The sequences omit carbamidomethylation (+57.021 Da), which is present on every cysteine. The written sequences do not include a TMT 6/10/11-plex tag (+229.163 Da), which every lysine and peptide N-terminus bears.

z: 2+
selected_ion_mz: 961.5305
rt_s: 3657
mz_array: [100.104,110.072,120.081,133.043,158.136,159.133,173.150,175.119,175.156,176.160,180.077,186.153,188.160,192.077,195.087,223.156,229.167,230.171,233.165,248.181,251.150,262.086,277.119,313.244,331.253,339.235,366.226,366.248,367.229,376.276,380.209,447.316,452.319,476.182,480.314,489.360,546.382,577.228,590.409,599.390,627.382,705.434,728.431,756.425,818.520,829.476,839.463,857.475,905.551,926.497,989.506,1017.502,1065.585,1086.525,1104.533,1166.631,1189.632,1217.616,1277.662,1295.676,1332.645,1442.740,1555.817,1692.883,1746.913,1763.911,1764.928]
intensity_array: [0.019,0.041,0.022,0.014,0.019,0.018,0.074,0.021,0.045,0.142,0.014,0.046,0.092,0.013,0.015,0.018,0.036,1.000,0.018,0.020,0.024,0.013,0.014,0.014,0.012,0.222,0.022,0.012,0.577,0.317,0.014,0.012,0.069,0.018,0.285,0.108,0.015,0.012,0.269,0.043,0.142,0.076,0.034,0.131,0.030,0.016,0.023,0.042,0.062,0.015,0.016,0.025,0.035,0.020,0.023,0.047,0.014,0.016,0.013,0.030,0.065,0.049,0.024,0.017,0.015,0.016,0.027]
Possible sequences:
#1 HLFETCSLDTLK - confident
Theoretical neutral mass: 1921.0385 Da | Error: +4.1 ppm | Explained intensity: 83% | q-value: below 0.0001 | Organism: Mus musculus | Neutral mass: 1921.046 Da | Stretches of unproven order: none
Fragment assignments: immonium H 110.072 | immonium F 120.081 | immonium C(cam) 133.043 | tag ion 230.171 | internal-TC 262.086 | internal-FE 277.119 | a1 339.235 | b1 367.229 | y1 376.276 | a2 452.319 | internal-CSLD 476.182 | b2 480.314 | y2 489.360 | y3 590.409 | a3 599.390 | b3 627.382 | y4 705.434 | a4 728.431 | b4 756.425 | y5 818.520 | a5 829.476 | b5-H2O 839.463 | b5 857.475 | y6 905.551 | a6 989.506 | b6 1017.502 | y7 1065.585 | b7-H2O 1086.525 | b7 1104.533 | y8 1166.631 | a8 1189.632 | b8 1217.616 | y9-H2O 1277.662 | y9 1295.676 | b9 1332.645 | y10 1442.740 | y11 1555.817

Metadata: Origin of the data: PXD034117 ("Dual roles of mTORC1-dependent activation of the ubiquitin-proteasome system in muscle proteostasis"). The sample is from Mus musculus. The sample: material: skeletal muscle. Protein cleavage by trypsin. Spectra from Q Exactive HF.